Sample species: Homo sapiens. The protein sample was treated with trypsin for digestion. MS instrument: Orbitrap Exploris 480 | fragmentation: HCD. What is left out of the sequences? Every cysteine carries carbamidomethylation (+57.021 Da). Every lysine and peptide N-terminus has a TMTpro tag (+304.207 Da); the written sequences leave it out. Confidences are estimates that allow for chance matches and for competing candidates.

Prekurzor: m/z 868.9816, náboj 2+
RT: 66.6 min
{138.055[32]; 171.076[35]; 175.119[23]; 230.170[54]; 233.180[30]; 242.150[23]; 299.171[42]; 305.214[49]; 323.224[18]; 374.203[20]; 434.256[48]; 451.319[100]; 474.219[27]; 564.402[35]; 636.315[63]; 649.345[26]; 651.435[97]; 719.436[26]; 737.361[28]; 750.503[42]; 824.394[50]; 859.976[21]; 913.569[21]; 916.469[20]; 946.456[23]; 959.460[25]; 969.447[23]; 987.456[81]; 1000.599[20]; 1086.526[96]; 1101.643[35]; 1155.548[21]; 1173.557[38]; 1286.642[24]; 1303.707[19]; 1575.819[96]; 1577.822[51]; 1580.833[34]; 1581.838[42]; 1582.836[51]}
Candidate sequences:
* ESDTSYVSLK [0.99]
Mods: only the fixed ones
Calculated monoisotopic mass: 1735.9489 Da
Matched intensity: 58%
Protein's organism: Homo sapiens
Precursor neutral mass: 1735.949 Da
Order not fixed by the main ion series: S2-D3
Explained peaks: 305.214 -> cleaved tag | 434.256 -> b1+ | 451.319 -> y1+ | 564.402 -> y2+ | 636.315 -> b3+ | 651.435 -> y3+ | 737.361 -> b4+ | 750.503 -> y4+ | 824.394 -> b5+ | 859.976 -> precursor-H2O++ | 913.569 -> y5+ | 959.460 -> a6+ | 969.447 -> b6-H2O+ | 987.456 -> b6+ | 1000.599 -> y6+ | 1086.526 -> b7+ | 1101.643 -> y7+ | 1155.548 -> b8-H2O+ | 1173.557 -> b8+ | 1286.642 -> b9+ | 1303.707 -> y9+